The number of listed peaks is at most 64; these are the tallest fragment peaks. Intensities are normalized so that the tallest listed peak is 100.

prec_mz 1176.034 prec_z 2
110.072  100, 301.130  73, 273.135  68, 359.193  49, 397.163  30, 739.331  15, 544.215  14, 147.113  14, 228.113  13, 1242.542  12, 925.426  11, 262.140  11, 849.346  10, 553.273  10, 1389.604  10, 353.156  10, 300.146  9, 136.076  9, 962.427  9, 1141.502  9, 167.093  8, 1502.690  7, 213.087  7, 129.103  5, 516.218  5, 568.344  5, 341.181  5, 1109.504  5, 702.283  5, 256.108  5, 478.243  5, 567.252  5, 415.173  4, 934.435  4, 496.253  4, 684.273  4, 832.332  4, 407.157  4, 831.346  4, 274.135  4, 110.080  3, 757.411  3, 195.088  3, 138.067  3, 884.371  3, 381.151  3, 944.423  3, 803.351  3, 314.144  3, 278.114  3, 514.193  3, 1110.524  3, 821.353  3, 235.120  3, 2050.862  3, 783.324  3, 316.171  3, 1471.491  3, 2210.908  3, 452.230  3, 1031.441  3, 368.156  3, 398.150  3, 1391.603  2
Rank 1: HYNEGTFLFTSESVGEGHPDK (very high, 99%)
Chemical formula: C104H147N27O36
Calculated monoisotopic mass: 2350.0502 Da
Bond coverage: 15 of 20
Protein match: S-adenosylmethionine synthase (eth-1, P48466)
Position in protein: 11-31
Organism: Neurospora crassa
Ions assigned: 110.072 -> immonium H, 301.130 -> b2+, 273.135 -> a2+, 359.193 -> y3+, 397.163 -> b3-H2O+, 739.331 -> y7+, 544.215 -> b4+, 147.113 -> y1+, 1242.542 -> y12+, 925.426 -> y9+, 262.140 -> y2+, 849.346 -> b7+, 553.273 -> y5+, 1389.604 -> y13+, 136.076 -> immonium Y, 962.427 -> b8+, 1141.502 -> y11+, 167.093 -> internal GH-CO, 1502.690 -> y14+, 213.087 -> internal PD, 129.103 -> y1-H2O+, 516.218 -> a4+, 341.181 -> y3-H2O+, 1109.504 -> b9+, 702.283 -> b6+, 478.243 -> y4-H2O+, 415.173 -> b3+, 934.435 -> a8+, 496.253 -> y4+, 684.273 -> b6-H2O+, 832.332 -> b7-NH3+, 407.157 -> internal YNE, 831.346 -> b7-H2O+, 195.088 -> internal GH, 381.151 -> internal GEGH, 944.423 -> b8-H2O+, 278.114 -> internal YN, 821.353 -> a7+, 235.120 -> internal HP, 398.150 -> b3-NH3+

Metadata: Sample: Neurospora crassa. Recorded for this sample: strain: FGSC 2489; genotype: wild type; medium: Vogel's salts, pre-grown on 2% sucrose; treatment: cellobiose; dose: 0.5%; time: 2 minute. Digestion: trypsin. MS used: Q Exactive.